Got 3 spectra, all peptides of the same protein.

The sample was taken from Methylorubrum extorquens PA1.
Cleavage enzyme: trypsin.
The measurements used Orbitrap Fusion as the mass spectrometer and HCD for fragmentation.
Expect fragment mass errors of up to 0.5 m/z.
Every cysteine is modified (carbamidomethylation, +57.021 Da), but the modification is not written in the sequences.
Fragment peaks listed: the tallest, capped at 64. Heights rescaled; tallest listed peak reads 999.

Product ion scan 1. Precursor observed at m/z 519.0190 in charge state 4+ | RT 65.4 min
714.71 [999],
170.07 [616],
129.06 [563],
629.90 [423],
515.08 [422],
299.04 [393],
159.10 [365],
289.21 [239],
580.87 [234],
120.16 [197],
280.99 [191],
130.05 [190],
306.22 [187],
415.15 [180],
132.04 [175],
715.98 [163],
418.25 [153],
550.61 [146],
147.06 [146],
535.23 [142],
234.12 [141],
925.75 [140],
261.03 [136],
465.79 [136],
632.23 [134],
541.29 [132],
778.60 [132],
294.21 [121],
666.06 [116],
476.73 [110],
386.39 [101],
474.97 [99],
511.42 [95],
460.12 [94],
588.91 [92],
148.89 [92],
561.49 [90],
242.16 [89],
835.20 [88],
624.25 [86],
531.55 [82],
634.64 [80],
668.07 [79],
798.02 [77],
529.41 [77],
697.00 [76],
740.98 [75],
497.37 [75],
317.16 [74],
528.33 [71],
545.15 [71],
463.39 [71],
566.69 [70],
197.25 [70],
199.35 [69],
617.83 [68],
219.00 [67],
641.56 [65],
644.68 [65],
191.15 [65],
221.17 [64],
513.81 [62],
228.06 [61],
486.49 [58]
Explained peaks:
147.06 → y1
294.21 → y2
535.23 → y4
386.39 → y6++
463.39 → y8++
666.06 → y11++
714.71 → y12++
476.73 → y12+++
778.60 → y13++
835.20 → y14++
580.87 → y15+++
629.90 → y16+++
129.06 → y1-H2O
306.22 → a2
120.16 → Imm-F
159.10 → Imm-W
Top hit: WFALKPMNCPGHVQIFK
Probability correct: 99%

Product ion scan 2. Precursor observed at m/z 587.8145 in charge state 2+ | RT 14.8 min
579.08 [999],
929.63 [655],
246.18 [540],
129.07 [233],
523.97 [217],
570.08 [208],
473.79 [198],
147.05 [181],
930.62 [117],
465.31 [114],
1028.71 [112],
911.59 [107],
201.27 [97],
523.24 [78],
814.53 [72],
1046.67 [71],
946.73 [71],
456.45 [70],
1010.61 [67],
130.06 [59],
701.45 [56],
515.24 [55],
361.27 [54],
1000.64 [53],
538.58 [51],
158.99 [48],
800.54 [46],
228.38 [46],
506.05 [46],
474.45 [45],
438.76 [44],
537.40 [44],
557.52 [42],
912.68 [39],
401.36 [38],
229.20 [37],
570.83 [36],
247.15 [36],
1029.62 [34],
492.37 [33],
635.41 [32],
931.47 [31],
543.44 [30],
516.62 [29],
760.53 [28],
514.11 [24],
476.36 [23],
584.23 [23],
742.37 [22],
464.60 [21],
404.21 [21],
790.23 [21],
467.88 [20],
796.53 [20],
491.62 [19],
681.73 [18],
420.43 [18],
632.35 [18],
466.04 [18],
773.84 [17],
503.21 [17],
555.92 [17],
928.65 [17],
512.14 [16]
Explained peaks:
147.05 → y1
246.18 → y2
361.27 → y3
476.36 → y4
760.53 → y6
946.73 → y7
473.79 → y7++
543.44 → b4
814.53 → b6
929.63 → b7
1028.71 → b8
129.07 → y1-H2O
796.53 → b6-H2O
911.59 → b7-H2O
1010.61 → b8-H2O
201.27 → a2
1000.64 → a8
579.08 → prec-H2O++
912.68 → b7-H2O 13C
930.62 → b7 13C
1029.62 → b8 13C
Top hit: EVWKRDDVK
Probability correct: 99%

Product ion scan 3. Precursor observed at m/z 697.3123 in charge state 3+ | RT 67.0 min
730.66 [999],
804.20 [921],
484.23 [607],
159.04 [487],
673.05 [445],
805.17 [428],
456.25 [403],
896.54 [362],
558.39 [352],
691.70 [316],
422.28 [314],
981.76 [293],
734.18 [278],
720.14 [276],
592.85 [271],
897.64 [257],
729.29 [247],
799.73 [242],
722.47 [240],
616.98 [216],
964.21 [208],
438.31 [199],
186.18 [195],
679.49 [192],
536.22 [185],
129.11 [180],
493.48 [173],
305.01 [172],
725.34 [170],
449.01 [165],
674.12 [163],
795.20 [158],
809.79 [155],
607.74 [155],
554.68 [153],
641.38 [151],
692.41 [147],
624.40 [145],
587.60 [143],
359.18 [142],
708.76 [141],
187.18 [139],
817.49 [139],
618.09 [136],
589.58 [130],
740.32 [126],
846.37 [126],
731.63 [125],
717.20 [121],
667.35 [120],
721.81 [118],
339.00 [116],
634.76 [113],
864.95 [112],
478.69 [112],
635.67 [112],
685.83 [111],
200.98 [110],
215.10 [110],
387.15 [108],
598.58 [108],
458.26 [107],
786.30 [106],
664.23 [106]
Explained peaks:
305.01 → y3
624.40 → y6
458.26 → y9++
673.05 → y12++
730.66 → y13++
804.20 → y14++
484.23 → b4
734.18 → b12++
799.73 → b13++
129.11 → y1-H2O
186.18 → y2-H2O
729.29 → b6-NH3
536.22 → y10++ or y14+++
691.70 → prec-H2O+++
159.04 → Imm-W
Top hit: (pyro)-QGEWFDLCRGPHMTSTGK
Probability correct: 99%

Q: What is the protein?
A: Threonine--tRNA ligase (thrS, A0A2N9AS65).

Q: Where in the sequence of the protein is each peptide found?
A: EVWKRDDVK (137-145), QGEWFDLCRGPHMTSTGK (174-191), WFALKPMNCPGHVQIFK (331-347).

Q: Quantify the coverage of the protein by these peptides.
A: Coverage = 44/675 residues = 7%.